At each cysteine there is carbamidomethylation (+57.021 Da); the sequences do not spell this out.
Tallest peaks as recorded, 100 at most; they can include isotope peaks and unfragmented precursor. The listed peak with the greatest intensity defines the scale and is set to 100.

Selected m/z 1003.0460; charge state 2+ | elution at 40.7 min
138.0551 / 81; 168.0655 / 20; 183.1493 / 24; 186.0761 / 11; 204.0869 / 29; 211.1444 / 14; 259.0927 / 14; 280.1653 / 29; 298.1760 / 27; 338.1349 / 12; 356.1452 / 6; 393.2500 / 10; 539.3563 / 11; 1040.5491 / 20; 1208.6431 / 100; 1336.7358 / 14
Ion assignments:
y10: 1040.5491
y12 +PA: 1208.6431
y13 +K: 1336.7358
b2 +EE: 259.0927
b3 +P: 356.1452
b3-H2O: 338.1349
int PLS-H2O: 280.1653
int PLS: 298.1760
int PLSLK: 539.3563
Suggested sequence: EEPLSLKPAPPPISGPGYR, 0.90
Calculated monoisotopic mass: 2004.0680 Da; Backbone bonds with an ion: 5 of 18; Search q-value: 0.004; Protein: Fibrinogen beta chain (FGB, F6PH38); Location: 58-76; Stretches of unproven order: L4-L6, P8-A9, P10-R19

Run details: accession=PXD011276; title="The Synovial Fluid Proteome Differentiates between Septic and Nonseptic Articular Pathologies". Material from Equus caballus was analysed. The sample: material: synovial fluid; health: healthy; collection: post mortem, abattoir; extract: ProteoMiner low-abundance protein enrichment, on-bead tryptic digest. Proteolysis was carried out with trypsin. Acquisition was done on Q Exactive.